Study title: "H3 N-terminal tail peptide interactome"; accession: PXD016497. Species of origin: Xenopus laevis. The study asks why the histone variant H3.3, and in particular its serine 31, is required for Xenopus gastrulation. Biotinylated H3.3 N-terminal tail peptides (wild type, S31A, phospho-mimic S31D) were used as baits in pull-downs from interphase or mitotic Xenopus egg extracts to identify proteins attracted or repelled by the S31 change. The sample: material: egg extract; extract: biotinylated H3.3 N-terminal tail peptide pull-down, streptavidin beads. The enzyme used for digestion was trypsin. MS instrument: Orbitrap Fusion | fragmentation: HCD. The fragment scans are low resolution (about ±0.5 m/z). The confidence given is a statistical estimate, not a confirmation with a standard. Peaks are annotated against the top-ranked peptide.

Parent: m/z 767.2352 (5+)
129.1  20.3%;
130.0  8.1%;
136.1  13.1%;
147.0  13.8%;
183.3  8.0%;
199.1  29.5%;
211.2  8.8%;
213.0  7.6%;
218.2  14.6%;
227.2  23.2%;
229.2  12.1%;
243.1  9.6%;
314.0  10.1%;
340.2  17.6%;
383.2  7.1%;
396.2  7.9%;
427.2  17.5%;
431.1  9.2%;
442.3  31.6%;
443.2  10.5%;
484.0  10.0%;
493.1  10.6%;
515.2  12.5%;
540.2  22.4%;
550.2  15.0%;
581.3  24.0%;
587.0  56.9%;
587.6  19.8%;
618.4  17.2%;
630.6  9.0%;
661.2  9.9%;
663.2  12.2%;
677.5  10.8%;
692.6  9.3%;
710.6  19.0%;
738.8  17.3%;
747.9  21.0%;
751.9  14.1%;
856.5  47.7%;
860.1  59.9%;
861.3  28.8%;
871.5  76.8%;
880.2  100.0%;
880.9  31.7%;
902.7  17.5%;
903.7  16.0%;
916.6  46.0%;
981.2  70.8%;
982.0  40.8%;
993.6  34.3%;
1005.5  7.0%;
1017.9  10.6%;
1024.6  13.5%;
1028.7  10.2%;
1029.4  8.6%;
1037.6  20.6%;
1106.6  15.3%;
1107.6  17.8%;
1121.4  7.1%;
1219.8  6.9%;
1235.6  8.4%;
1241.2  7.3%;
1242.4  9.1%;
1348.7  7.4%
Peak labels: {"147.0": "y1 +K", "218.2": "y2 +A", "431.1": "y4 +NV", "856.5": "y8", "993.6": "y9 +H", "1106.6": "y10 +I", "1219.8": "y11 +L", "710.6": "y13++ +SL", "880.2": "y16++ +PEI", "442.3": "b4", "550.2": "b10++", "1235.6": "b11 +H", "618.4": "b11++", "1348.7": "b12 +L", "860.1": "b15++ +QQN", "916.6": "b16++ +I", "981.2": "b17++ +E", "1037.6": "b18++ +I", "129.1": "y1-H2O", "515.2": "y5-NH3", "1028.7": "b18-H2O++", "443.2": "b4 13C"}
Proposed peptide: KIAELEMGLLHLQQNIEIPEISLLIHPNITNVAK
Estimated confidence: secure
Calculated monoisotopic mass: 3831.1332 Da
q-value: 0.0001
Neutral mass: 3831.140 Da
Order not fixed by the main ion series: K1-E4, L5-L10, Q13-N15, P19-I21, S22-L23, P27-T30, N31-V32